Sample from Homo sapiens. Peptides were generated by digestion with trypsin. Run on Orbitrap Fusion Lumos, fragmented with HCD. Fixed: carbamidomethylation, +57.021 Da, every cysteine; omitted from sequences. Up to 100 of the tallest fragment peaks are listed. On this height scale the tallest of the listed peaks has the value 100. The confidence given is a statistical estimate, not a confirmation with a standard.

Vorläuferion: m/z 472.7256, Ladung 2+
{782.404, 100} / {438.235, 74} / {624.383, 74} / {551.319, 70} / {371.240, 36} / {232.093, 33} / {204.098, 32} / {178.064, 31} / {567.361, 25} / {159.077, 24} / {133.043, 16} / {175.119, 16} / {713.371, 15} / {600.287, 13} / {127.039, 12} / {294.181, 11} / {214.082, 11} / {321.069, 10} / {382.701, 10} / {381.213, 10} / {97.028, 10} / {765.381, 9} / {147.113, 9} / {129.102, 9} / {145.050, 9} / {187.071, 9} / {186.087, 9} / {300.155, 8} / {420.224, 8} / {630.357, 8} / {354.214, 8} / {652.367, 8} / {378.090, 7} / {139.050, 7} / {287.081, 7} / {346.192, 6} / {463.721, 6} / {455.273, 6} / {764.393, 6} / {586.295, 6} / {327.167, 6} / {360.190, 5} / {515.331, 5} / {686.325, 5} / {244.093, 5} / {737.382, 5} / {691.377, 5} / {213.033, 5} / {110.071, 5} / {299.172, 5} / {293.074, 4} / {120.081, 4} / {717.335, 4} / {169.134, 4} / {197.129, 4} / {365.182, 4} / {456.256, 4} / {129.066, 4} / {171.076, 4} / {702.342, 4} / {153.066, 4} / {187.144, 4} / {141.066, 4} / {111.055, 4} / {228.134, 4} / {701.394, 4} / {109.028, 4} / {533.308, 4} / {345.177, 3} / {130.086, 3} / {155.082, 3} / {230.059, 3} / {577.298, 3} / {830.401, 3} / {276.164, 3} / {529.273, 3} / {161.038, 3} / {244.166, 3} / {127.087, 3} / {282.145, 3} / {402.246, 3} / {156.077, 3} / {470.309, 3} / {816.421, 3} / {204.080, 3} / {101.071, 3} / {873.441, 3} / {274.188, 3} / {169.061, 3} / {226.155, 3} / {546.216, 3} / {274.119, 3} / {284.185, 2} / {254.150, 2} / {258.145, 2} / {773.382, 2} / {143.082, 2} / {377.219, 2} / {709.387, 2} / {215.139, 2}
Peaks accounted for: y1 175.12, y2 274.19, y3 371.24, y4 470.31, y5 567.36, y5++ 284.19, y6 624.38, b2 321.07, b3 378.09, y3-NH3 354.21, a1 133.04, a2 293.07, prec-H2O++ 463.72, internal-GPV 254.15, internal-PVP 294.18
Putative peptide: CCGPVPVR
Chance of being right: 0.99
PTMs: only the fixed ones; Calculated monoisotopic mass: 943.4368 Da; Mass error: -0.2 ppm; Share of listed intensity explained: 23%; Neutral mass: 943.437 Da; Peptide ends: one end was not made by the enzyme; Order not fixed by the main ion series: none